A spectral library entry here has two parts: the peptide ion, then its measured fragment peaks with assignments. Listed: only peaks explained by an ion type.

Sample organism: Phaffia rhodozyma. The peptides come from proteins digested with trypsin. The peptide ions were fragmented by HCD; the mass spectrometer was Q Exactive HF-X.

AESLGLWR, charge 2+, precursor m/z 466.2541
159.092:12 W immonium
173.092:66 a2
175.119:36 y1
201.087:44 b2
270.108:17 b3-H2O
288.119:13 b3
344.171:8 y2-NH3
361.197:13 y2
474.282:12 y3
531.304:76 y4
644.387:19 y5
731.420:100 y6
Chance of being right: 99%

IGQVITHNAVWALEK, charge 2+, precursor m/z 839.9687
129.102:15 y1-H2O
130.086:12 y1-NH3
147.113:22 y1
159.092:15 W immonium
258.145:100 y2-H2O
276.155:20 y2
285.155:12 internal-GQV
299.171:56 b3
370.245:18 a4
389.239:17 y3
398.240:28 b4
460.277:20 y4
646.354:28 y5
930.502:14 y8
934.512:14 b9
1067.563:20 y9
1168.613:38 y10
1281.694:19 y11
1290.695:12 b12
Chance of being right: 99%

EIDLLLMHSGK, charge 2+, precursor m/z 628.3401
110.071:17 H immonium
129.102:21 y1-H2O
130.086:9 y1-NH3
147.112:9 y1
201.124:17 internal-ID-CO
215.139:100 a2
225.123:22 b2-H2O
229.118:11 internal-ID
243.134:15 b2
291.166:24 y3
340.150:32 b3-H2O
342.202:12 internal-IDL
358.161:26 b3
428.225:36 y4
453.234:19 b4-H2O
471.243:12 b4
559.265:34 y5
672.349:58 y6
785.433:51 y7
898.518:17 y8
1013.544:41 y9
Chance of being right: 99%